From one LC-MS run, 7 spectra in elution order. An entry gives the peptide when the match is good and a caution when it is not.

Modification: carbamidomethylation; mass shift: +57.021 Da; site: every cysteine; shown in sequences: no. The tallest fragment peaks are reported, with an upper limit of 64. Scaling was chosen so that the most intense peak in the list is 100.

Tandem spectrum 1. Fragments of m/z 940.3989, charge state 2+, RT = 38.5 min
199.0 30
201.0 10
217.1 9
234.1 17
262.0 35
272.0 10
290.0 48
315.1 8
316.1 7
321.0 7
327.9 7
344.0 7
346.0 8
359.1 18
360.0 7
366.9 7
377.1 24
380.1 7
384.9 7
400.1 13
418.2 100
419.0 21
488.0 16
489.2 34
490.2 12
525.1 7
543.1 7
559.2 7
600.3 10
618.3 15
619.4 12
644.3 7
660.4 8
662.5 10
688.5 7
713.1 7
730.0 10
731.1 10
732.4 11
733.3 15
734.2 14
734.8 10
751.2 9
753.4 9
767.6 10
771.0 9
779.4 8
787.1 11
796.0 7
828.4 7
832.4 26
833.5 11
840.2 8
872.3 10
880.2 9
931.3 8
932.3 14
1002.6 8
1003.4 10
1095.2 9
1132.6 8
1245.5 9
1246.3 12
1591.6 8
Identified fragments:
y2 +SK 234.1
y3 +S 321.0
y4 +P 418.2
y5 +A 489.2
y6 +E 618.3
y7 +D 733.3
y8 +V 832.4
y10 +AV 1002.6
y13 +GGE 1245.5
y16^2+ +SEE 796.0
b2 +CE 290.0
b3 +S 377.1
y2-NH3 217.1
y4-H2O 400.1
y6-H2O 600.3
b2-H2O 272.0
b3-H2O 359.1
b4-H2O 488.0
b7-H2O 731.1
a2 262.0
y4 13C 419.0
y5 13C 490.2
y8 13C 833.5
Best candidate: CESEEGGEAVVDEAPSSK, probability 99%

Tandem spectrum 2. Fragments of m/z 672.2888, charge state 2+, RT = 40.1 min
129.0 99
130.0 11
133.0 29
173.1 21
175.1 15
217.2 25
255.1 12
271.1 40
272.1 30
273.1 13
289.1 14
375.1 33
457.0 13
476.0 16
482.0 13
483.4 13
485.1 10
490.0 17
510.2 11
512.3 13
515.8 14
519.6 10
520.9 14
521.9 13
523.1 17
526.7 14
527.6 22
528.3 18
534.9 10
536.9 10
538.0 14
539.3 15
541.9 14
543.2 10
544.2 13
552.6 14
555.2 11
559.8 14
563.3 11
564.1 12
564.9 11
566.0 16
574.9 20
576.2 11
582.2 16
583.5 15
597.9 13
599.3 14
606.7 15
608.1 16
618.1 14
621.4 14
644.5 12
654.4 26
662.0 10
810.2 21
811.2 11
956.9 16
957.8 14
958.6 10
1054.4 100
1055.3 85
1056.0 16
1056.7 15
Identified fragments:
y1 +R 175.1
y3 +SI 375.1
y6 +CCD 810.2
y8 +PF 1054.4
y8^2+ 527.6
b2 +CK 289.1
a1 133.0
b2-H2O or y2-NH3 271.1
y6 13C 811.2
Best candidate: CKPFCCDSIR via the M+1 peak, probability 98%

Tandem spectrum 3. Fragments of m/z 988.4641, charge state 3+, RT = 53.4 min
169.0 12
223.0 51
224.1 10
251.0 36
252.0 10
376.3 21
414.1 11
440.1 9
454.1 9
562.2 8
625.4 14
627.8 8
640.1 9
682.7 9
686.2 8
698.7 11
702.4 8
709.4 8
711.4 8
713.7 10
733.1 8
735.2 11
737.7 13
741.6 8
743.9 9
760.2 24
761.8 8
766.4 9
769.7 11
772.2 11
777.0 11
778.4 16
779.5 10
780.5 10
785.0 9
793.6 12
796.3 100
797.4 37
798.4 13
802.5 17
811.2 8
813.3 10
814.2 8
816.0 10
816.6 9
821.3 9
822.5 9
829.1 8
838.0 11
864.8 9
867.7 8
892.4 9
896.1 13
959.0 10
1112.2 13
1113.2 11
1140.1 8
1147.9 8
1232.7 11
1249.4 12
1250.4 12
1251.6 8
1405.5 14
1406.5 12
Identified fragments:
y3 +NSR 376.3
y5 +AD 562.2
y7 +PH 796.3
y12 1249.4
y14 +GV 1405.5
y16^2+ +LI 816.6
y23^2+ 1147.9
b2 +SY 251.0
b3 +Y 414.1
y7-H2O 778.4
a2 223.0
y7-H2O 13C 779.5
y7 13C 797.4
y12 13C 1250.4
y14 13C 1406.5
Best candidate: SYYSPATTTTTASLIGVHGSGDPHADNSR, probability 90%

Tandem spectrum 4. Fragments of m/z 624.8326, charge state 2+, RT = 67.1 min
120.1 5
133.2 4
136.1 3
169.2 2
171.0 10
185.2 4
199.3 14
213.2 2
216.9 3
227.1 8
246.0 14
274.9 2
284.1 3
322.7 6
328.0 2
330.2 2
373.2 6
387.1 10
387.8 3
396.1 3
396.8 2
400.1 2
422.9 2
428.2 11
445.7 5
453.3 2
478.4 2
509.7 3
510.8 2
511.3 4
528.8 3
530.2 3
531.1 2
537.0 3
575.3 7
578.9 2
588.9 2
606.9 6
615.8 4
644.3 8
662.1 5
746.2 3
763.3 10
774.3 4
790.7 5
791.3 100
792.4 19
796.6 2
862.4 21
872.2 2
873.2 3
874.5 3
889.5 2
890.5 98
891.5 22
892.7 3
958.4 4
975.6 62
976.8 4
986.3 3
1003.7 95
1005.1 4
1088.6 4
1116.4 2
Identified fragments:
y2 +GG 133.2
y3 +I 246.0
b4 428.2
b5 +F 575.3
b7 +SE 791.3
b8 +V 890.5
b9 +L 1003.7
b10 +I 1116.4
b6-H2O 644.3
b7-NH3 774.3
a7 763.3
a8 862.4
immonium F 120.1
b7 13C 792.4
b8 13C 891.5
Best candidate: RVGDFSEVLIGG, probability 99%

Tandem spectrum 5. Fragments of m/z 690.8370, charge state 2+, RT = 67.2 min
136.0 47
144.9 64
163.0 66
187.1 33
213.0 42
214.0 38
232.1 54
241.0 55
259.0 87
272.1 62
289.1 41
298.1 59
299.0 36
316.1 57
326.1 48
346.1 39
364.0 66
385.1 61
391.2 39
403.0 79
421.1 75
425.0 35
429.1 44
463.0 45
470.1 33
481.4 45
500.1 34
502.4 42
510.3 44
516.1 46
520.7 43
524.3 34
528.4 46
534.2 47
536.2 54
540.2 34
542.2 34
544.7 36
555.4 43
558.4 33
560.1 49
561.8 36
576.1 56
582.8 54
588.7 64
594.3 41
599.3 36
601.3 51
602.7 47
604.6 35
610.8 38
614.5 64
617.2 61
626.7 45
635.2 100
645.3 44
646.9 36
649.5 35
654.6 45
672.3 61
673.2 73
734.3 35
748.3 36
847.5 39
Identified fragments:
y2 +GS 163.0
y5 +GGS 364.0
y6 +G 421.1
y7 +I 534.2
b3 +VGD 272.1
b6 +FSE 635.2
b7 +V 734.3
b8 +L 847.5
b6-H2O 617.2
Best candidate: VGDFSEVLIGGGSGS, probability 99%

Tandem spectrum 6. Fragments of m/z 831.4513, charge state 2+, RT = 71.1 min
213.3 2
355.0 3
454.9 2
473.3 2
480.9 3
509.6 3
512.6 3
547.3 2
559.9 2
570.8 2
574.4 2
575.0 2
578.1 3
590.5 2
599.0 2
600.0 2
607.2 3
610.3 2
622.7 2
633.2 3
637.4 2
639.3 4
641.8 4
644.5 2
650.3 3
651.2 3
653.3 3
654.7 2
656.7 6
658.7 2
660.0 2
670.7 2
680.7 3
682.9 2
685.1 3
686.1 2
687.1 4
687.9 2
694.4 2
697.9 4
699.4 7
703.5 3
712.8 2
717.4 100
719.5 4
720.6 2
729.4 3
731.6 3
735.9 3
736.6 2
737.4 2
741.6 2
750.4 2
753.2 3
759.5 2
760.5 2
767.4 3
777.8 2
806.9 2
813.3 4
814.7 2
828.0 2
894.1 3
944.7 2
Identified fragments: -
Best candidate: none found

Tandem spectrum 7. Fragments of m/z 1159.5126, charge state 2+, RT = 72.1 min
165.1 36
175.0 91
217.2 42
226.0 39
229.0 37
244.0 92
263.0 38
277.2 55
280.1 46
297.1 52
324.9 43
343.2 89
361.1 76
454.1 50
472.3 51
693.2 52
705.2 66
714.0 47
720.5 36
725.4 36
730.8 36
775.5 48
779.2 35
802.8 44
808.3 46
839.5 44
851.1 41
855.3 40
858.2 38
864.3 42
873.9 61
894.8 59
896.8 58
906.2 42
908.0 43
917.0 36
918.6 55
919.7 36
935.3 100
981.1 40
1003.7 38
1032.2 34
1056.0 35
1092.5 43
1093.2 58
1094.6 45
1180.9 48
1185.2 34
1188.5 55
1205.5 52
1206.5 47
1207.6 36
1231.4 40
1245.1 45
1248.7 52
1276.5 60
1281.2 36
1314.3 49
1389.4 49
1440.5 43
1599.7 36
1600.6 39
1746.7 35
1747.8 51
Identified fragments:
y1 +R 175.0
y2 +W 361.1
y5 +NTE 705.2
y9 1092.5
y10 +L 1205.5
y11 +A 1276.5
y12^2+ +Y 720.5
y13 +C 1599.7
y14 +F 1746.7
y14^2+ 873.9
y18^2+ 1094.6
b2 +EN 244.0
b3 +V 343.2
b4 +E 472.3
b2-H2O 226.0
b4-H2O 454.1
y10 13C 1206.5
y13 13C 1600.6
Best candidate: ENVEVFCYALSANDNTEWR via the M+1 peak, probability 98%

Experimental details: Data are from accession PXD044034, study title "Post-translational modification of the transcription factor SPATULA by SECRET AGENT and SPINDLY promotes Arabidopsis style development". Sample origin: Arabidopsis thaliana. The sample: material: inflorescence. Proteins were proteolysed with trypsin. Instrument: Orbitrap Fusion (fragmentation by HCD). The fragment scans are low resolution (about ±0.5 m/z).